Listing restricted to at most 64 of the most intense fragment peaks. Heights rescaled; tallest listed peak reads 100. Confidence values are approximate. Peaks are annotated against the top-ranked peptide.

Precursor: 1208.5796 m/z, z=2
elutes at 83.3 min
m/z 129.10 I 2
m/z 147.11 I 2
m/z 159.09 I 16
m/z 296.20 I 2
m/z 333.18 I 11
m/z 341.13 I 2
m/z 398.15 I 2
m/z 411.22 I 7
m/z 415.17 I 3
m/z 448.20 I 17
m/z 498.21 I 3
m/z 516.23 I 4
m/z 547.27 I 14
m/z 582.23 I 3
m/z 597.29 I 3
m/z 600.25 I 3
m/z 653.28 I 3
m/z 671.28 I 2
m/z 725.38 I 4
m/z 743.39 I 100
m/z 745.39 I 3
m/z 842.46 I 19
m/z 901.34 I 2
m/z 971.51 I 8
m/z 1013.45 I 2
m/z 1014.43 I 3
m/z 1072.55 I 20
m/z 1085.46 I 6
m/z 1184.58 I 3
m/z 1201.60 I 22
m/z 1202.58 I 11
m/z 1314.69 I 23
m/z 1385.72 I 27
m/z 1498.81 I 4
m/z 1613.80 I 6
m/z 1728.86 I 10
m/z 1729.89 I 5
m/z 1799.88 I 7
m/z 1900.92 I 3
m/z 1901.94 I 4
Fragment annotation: y1 (147.11), y3 (333.18), y4 (448.20), y5 (547.27), y7 (743.39), y8 (842.46), y9 (971.51), y10 (1072.55), y11 (1201.60), y12 (1314.69), y13 (1385.72), y14 (1498.81), y16 (1728.86), y17 (1799.88), b4 (415.17), y1-H2O (129.10), y7-H2O (725.38), y11-NH3 (1184.58), b3-NH3 (341.13), b4-NH3 (398.15), b5-H2O (498.21), b7-NH3 (671.28), b9-NH3 (901.34), b11-NH3 (1085.46), internal VPV (296.20), internal PVVD (411.22), internal PVVDGE (597.29), W immonium (159.09)
Proposed sequence: GNWGTTADDIALETEVPVVDGEK
Match probability: 99%
Theoretical neutral mass: 2415.1442 Da | Error: +0.2 ppm | Explained intensity: 87% | Bond coverage: 15 of 22 | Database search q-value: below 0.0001 | Protein's organism: Solanum lycopersicum

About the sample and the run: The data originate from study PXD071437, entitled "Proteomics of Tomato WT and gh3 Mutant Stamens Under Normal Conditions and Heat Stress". The specimen is from Solanum lycopersicum. Sample conditions: strain: Micro-Tom; material: stamens from 10 mm floral buds. Protease for the digest: trypsin. Instrument of acquisition: Q Exactive.